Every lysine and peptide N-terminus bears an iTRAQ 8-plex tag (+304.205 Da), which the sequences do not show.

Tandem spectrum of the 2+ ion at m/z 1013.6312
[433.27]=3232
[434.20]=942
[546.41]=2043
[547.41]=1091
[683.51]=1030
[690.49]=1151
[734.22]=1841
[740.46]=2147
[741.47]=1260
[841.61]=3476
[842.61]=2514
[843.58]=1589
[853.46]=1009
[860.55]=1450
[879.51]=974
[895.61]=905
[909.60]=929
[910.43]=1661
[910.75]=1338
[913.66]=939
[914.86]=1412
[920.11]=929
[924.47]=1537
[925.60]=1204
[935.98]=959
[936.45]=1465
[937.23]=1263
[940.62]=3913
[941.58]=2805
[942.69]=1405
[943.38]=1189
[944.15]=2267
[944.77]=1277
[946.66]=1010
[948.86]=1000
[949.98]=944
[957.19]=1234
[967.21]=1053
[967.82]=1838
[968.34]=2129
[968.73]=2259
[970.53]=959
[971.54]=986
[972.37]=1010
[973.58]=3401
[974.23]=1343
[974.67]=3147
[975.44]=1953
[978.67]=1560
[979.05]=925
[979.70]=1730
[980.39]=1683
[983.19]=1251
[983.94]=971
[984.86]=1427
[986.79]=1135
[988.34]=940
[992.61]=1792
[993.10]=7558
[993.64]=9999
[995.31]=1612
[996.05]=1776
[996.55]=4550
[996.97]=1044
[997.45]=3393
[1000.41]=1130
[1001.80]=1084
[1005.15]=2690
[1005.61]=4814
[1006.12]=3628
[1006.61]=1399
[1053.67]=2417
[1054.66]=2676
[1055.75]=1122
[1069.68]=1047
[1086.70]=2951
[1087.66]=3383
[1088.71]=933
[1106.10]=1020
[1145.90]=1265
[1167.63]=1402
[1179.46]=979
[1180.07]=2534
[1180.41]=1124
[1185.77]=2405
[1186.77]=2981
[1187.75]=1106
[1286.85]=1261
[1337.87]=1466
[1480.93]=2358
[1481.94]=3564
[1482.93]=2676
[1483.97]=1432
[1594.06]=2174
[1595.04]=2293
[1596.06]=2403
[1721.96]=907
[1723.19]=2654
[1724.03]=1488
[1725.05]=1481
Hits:
  QLGSGLLLVTGPLALNR 0.99
Chemical formula: C84[13C]7H160N25[15N]O25
Calculated monoisotopic mass: 2025.2253 Da
Precursor error: +11.1 ppm
Explained intensity: 23%
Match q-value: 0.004
Order taken from the database: G3-S4, G5-L6, P12-R17
Fragment ions:
mz,ion
433.27,b1
434.20,b1 iso1
546.41,b2
683.51,y6
690.49,b4
740.46,y7
741.47,y7 iso1
841.61,y8
860.55,b6
940.62,y9
941.58,y9 iso1
973.58,b7
1053.67,y10
1069.68,b8-17
1086.70,b8
1185.77,b9
1286.85,b10
1480.93,y15
1594.06,y16
1595.04,y16 iso1

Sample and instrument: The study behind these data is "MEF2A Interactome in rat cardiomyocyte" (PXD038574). The sample was sourced from Rattus norvegicus. Sample details: strain: Sprague Dawley; material: primary neonatal cardiomyocytes; treatment: anti-Flag immunoprecipitation; medium: DMEM/F12 with 10% fetal bovine serum; mixed conditions: 3 Flag-MEF2A transfected and 3 non-transfected control IPs. The digestion used trypsin. The mass spectrometer used was Orbitrap Fusion, with CID as the fragmentation method. Fragments were measured at unit resolution, so match them within 0.5 m/z.